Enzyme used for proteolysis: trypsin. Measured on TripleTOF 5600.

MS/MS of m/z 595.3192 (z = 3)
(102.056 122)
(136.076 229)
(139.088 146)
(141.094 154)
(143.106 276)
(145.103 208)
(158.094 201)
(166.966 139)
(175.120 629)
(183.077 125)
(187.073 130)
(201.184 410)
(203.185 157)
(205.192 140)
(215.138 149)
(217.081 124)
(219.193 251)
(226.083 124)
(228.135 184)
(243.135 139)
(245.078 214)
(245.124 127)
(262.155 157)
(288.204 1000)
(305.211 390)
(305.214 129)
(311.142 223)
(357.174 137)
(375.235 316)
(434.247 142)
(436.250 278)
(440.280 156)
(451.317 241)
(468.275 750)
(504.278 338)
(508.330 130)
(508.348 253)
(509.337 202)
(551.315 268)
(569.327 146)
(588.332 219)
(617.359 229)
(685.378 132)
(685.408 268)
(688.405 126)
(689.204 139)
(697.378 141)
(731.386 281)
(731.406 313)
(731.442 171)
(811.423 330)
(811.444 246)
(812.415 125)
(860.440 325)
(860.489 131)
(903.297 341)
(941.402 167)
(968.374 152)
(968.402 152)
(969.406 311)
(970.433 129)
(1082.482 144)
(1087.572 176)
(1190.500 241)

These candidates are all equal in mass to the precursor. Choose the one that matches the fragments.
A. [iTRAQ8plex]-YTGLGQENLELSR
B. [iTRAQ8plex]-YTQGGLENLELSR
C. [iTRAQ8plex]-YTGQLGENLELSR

B; [iTRAQ8plex]-YTQGGLENLELSR. Ion matches (b and y): 9 for A, 12 for B and 9 for C.

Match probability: 0.99
Fragment annotation: 468.275 = b1+, 175.120 = y1+, 305.211 = cleaved tag, 504.278 = y4+, 811.423 = b5+, 860.440 = y7+, 375.235 = y3+, 731.406 = y6+, 551.315 = b2-H2O+, 136.076 = Y immonium, 617.359 = y5+, 158.094 = y1-NH3+, 228.135 = internal GGL, 1087.572 = y10+, 262.155 = y2+, 440.280 = a1+, 569.327 = b2+, 697.378 = b3+, 357.174 = internal LEN, 245.124 = y2-NH3+, 102.056 = E immonium